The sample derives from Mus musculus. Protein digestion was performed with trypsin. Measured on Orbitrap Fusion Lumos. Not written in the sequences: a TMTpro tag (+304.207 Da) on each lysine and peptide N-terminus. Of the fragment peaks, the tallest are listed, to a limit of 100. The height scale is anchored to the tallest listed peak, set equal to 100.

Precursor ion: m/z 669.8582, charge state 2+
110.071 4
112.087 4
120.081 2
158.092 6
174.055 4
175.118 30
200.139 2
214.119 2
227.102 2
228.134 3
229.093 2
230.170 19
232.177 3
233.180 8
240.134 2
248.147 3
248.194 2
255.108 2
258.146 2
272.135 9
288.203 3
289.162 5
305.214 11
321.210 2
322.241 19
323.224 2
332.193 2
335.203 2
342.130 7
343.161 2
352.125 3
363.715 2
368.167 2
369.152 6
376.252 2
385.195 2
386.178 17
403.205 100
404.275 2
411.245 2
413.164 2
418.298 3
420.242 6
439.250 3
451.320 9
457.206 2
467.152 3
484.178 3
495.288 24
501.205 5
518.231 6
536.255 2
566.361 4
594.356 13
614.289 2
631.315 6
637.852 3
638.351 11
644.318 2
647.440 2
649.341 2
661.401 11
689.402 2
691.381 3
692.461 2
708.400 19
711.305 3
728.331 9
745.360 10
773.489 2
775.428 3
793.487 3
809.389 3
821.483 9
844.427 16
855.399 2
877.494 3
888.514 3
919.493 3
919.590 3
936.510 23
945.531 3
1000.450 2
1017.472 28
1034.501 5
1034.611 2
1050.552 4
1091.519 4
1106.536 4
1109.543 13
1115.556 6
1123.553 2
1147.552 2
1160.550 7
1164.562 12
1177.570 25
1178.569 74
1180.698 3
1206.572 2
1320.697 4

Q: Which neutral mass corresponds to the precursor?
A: (m/z − 1.00728) × 2 = 1337.702 Da.

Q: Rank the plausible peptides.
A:
1) W[Trp->Kynurenin]VNLDNNR, probable

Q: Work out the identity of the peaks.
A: imm(R-NH3) (112.087), y1-NH3 (158.092), y1 (175.118), int. NL-CO (200.139), int. VN (214.119), int. NL (228.134), int. NN (229.093), y2-NH3 (272.135), y2 (289.162), cleaved tag (305.214), int. NLD (343.161), y3-H2O (385.195), y3-NH3 (386.178), y3 (403.205), int. NLDN (457.206), b1 (495.288), y4-NH3 (501.205), y4 (518.231), a2 (566.361), b2 (594.356), y5-NH3 (614.289), y5 (631.315), b3 (708.400), y6-NH3 (728.331), y6 (745.360), a4 (793.487), b4 (821.483), y7 (844.427), b5 (936.510), b6 (1050.552)